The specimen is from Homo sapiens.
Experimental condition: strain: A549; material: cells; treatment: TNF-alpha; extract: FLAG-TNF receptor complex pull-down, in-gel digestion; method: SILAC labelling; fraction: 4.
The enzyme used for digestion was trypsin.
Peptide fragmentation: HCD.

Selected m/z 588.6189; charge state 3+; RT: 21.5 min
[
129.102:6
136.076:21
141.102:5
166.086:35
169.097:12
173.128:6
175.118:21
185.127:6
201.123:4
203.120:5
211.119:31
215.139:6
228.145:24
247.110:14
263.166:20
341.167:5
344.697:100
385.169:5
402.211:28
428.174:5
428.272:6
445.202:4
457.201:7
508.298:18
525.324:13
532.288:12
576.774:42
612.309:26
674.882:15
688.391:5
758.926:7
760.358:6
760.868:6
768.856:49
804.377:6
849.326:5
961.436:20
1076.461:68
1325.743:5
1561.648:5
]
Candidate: ARPATDSFDDYPPRR
Conf.: very strong
Other contenders: none
PTMs: none | Chemical formula: C76H114N24O25 | Explained intensity: 76% | Bonds covered: 7 of 14 | Protein match: Eukaryotic translation initiation factor 4B (EIF4B, P23588) | Residues: 201-215 | Species: Homo sapiens | Order not fixed by the main ion series: A1-R2, P3-D6, S7-D9, P13-R14
Interpreted peaks:
[
129.102:6 ?
136.076:21 imm. Y
141.102:5 internal PA-CO
166.086:35 ?
169.097:12 internal PA
173.128:6 ?
175.118:21 y1
185.127:6 ?
201.123:4 ?
203.120:5 ?
211.119:31 b2-NH3
215.139:6 ?
228.145:24 b2
247.110:14 ?
263.166:20 y4++
341.167:5 b7-H2O++
344.697:100 y5++
385.169:5 internal PATD
402.211:28 y6++
428.174:5 ?
428.272:6 y3
445.202:4 ?
457.201:7 ?
508.298:18 y4-NH3
525.324:13 y4
532.288:12 ?
576.774:42 y9++
612.309:26 b6
674.882:15 ?
688.391:5 y5
758.926:7 ?
760.358:6 ?
760.868:6 ?
768.856:49 y13++
804.377:6 ?
849.326:5 ?
961.436:20 b9
1076.461:68 b10
1325.743:5 ?
1561.648:5 ?
]